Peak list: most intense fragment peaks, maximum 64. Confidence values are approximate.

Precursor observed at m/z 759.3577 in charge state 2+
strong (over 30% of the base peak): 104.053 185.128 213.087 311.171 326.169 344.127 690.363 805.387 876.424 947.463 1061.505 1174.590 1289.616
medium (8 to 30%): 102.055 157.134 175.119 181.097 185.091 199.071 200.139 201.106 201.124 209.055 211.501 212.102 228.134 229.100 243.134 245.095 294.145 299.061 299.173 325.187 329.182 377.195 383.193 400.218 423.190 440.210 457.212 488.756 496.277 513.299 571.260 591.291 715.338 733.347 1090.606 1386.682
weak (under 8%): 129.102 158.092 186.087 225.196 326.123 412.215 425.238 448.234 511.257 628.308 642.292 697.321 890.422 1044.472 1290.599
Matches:
1) MPDLNAADVE(+14.02)AAMR [90%]
Mods: methylation on E10
Calculated monoisotopic mass: 1516.7014 Da
Precursor mass error: -0.4 ppm
Explained intensity: 63%
Protein: Large ribosomal subunit protein uL11 (rplK, Q06796)
Protein positions: 113-126
Organism: Bacillus subtilis
Stretches of unproven order: M1-P2, A12-M13
Explained peaks:
1061.505,y10
213.087,int. PD
876.424,y8
344.127,b3
947.463,y9
326.169,int. PDL
805.387,y7
690.363,y6
104.053,imm. M
1289.616,y12
1174.590,y11
299.173,int. LNA
228.134,int. LN
175.119,y1
591.291,y5
200.139,int. LN-CO
229.100,b2
201.106,a2
457.212,b4
185.091,int. PD-CO
571.260,b5
377.195,y3
243.134,int. VE(+14.02)
448.234,y4
1044.472,y10-NH3
158.092,y1-NH3
642.292,b6
186.087,int. NA

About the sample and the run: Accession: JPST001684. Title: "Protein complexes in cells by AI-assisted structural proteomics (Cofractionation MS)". Species of origin: Bacillus subtilis subsp. subtilis str. 168. Experimental condition: strain: 168. The protein sample was treated with trypsin for digestion. The experiment used Q Exactive as its mass spectrometer.